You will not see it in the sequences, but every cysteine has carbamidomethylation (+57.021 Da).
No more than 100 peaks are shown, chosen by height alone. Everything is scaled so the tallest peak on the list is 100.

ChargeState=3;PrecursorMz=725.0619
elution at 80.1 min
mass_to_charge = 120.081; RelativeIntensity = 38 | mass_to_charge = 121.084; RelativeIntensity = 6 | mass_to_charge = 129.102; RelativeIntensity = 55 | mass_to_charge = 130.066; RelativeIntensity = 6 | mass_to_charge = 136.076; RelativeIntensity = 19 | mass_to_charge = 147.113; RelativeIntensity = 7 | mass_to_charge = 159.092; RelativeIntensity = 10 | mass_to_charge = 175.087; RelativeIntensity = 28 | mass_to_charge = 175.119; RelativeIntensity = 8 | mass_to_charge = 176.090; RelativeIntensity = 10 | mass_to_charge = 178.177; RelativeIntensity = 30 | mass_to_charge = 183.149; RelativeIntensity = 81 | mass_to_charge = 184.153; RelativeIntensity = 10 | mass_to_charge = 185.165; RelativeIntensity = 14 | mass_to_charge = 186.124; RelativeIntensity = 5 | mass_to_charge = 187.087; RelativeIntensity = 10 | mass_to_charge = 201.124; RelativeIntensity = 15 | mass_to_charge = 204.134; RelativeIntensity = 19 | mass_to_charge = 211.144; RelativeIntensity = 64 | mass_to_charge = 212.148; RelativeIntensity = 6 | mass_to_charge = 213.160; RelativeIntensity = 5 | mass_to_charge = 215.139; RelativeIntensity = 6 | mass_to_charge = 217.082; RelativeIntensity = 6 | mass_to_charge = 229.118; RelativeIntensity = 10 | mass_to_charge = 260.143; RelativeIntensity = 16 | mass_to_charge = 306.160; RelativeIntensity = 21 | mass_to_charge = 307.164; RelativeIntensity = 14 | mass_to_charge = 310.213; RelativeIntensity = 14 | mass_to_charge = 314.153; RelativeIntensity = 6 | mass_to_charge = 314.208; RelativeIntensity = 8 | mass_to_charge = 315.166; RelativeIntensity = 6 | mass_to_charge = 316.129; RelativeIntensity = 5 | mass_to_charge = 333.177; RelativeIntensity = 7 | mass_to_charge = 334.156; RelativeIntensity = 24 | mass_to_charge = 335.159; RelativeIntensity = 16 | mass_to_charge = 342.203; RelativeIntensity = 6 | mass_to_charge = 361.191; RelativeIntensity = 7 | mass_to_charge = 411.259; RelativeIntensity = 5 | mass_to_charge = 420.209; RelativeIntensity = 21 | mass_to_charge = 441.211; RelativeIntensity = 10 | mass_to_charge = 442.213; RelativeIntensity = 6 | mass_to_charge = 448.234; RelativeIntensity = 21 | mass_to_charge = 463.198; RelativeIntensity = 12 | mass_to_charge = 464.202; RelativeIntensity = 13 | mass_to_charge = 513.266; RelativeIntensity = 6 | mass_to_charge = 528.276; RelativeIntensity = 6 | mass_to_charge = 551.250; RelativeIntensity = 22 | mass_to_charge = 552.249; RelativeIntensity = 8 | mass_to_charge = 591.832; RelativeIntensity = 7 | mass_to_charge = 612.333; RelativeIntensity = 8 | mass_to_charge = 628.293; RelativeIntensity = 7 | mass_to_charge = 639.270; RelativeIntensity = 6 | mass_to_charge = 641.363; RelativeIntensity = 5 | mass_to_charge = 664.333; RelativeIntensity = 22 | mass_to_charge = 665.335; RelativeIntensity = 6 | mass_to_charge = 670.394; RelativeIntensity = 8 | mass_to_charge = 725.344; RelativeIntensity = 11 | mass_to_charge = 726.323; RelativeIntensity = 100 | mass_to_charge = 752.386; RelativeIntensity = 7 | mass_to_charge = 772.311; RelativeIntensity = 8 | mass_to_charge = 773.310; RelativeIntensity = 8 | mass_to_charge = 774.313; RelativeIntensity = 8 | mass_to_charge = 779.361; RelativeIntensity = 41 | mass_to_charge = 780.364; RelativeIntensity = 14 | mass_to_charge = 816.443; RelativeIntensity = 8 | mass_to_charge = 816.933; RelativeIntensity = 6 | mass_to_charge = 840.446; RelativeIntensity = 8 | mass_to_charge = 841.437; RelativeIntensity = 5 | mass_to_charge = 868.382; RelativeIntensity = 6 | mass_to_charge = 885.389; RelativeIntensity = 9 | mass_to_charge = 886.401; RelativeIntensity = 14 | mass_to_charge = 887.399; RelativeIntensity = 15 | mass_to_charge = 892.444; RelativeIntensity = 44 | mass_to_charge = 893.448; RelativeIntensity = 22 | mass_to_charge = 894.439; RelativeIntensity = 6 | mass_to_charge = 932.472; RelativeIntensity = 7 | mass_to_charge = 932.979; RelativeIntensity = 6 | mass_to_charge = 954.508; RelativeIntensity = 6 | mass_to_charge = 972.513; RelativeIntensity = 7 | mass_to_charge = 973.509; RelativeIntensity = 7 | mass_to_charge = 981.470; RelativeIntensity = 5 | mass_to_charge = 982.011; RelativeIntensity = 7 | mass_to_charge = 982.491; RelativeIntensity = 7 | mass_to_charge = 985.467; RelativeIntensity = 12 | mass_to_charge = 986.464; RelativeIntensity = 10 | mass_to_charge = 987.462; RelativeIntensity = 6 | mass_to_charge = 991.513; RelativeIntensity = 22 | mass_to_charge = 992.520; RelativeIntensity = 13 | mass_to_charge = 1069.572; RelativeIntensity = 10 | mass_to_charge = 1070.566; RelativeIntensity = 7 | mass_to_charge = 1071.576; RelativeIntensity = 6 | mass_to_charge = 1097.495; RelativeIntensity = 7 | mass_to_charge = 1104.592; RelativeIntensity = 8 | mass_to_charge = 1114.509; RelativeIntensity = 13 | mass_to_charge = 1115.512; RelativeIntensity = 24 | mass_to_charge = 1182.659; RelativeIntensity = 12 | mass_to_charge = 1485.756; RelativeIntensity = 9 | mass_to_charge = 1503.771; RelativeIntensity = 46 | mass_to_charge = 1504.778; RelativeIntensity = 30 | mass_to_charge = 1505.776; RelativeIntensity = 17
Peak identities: 120.081: Imm-F, 121.084: Imm-F iso1, 129.102: y1-18, 147.113: y1, 159.092: Imm-W, 513.266: b4-18, 591.832: y11^2, 628.293: b5-18, 641.363: y12^2, 892.444: b7, 893.448: b7 iso1, 954.508: y9-18, 972.513: y9, 973.509: y9 iso1, 991.513: b8, 992.520: b8 iso1, 1069.572: y10, 1070.566: y10 iso1, 1071.576: y10 iso2, 1104.592: b9, 1182.659: y11
Possible sequences:
1. MN(deam)RKDFVVLPWGKPGNSVK: possible, 50%
2. MNR(cit)KDFVVLPWGKPGNSVK: unlikely, 5%
3. none of these: possible, 45%
Neutral mass: 2172.164 Da

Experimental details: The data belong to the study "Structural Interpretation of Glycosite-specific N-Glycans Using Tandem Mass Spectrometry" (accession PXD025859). Conditions of this sample: organism: Mus musculus; material: brain; treatment: sialidase. Protease for the digest: trypsin. Instrument: Orbitrap Fusion Lumos, HCD.